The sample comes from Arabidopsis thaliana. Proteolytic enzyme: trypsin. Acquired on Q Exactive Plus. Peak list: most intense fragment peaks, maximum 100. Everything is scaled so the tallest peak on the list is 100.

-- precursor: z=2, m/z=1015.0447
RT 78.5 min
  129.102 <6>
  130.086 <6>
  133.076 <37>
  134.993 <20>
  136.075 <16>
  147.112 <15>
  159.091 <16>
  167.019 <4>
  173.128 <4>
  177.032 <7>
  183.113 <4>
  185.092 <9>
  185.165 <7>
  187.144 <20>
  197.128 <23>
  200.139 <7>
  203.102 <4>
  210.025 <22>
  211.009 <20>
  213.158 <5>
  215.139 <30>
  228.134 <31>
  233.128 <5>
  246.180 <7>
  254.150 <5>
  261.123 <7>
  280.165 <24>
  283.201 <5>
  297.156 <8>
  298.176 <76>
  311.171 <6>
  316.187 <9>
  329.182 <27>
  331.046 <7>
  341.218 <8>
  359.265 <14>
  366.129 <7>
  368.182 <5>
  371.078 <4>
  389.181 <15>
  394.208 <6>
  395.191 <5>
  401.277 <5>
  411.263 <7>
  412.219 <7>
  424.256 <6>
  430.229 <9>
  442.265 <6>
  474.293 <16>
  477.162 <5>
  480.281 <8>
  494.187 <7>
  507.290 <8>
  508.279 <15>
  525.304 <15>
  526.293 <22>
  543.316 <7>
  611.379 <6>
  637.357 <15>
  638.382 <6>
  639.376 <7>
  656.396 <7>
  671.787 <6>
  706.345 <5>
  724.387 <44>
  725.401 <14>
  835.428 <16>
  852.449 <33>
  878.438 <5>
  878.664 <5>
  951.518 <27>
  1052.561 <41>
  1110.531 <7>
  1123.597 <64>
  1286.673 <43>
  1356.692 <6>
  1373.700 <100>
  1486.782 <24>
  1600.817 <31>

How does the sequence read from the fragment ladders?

For the precursor at m/z 1015.0447 in charge state 2+, the neutral mass is 2028.075 Da.

The y ions, taken from the C-terminus, build up from water plus a proton (19.018):
y1 147.112: +128.094 = K
y2 246.180: +99.068 = V
y3 359.265: +113.085 = L/I
y4 474.293: +115.028 = D
y5 637.357: +163.064 = Y
y6 724.387: +87.030 = S
y7 852.449: +128.062 = Q
y8 951.518: +99.069 = V
y9 1052.561: +101.043 = T
y10 1123.597: +71.036 = A
y11 1286.673: +163.076 = Y
y12 1373.700: +87.027 = S
y13 1486.782: +113.082 = L/I
y14 1600.817: +114.035 = N
Last y -> MH+ (whole peptide): 428.27 = unidentified residues

Beginning at a proton (1.007), read the b ions from the N-terminus:
b2 215.139: +214.132 = tentatively L/I + T, order unknown
b3 316.187: +101.048 = T
b5 543.316: +227.129 = tentatively A + R, or L/I + N, or Q + V, order unknown
b6 656.396: +113.080 = L/I

Joining the ladders at b 316.187 and y 1600.817: 113.09 = L/I

The steps fix [214.132 Da]TLNLSYATVQSYDLVK, where a mass stands for residues that they leave open. L = Leu or Ile.

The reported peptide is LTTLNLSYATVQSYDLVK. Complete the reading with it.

214.132 = LT (calculated 214.132)
Calculated mass 2028.078 Da; observed 2028.075 Da.

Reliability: 99%
Ions assigned: 129.102: y1-H2O+, 130.086: y1-NH3+, 136.075: Imm-Y, 147.112: y1+, 185.092: int. TT-H2O, 185.165: int. LV-CO, 187.144: a2+, 197.128: b2-H2O+, 200.139: int. LN-CO, 203.102: int. TT, 213.158: int. LV, 215.139: b2+, 228.134: int. LN, 246.180: y2+, 298.176: b3-H2O+, 311.171: int. TLN-H2O, 316.187: b3+, 329.182: int. TLN, 341.218: int. LNL, 359.265: y3+, 366.129: int. SYD, 411.263: b4-H2O+, 430.229: int. TTLN, 442.265: int. TLNL, 474.293: y4+, 494.187: int. QSYD, 525.304: b5-H2O+, 526.293: b5-NH3+, 543.316: b5+, 637.357: y5+, 638.382: b6-H2O+, 639.376: b6-NH3+, 656.396: b6+, 724.387: y6+, 835.428: y7-NH3+, 852.449: y7+, 951.518: y8+, 1052.561: y9+, 1123.597: y10+, 1286.673: y11+, 1356.692: y12-NH3+, 1373.700: y12+, 1486.782: y13+, 1600.817: y14+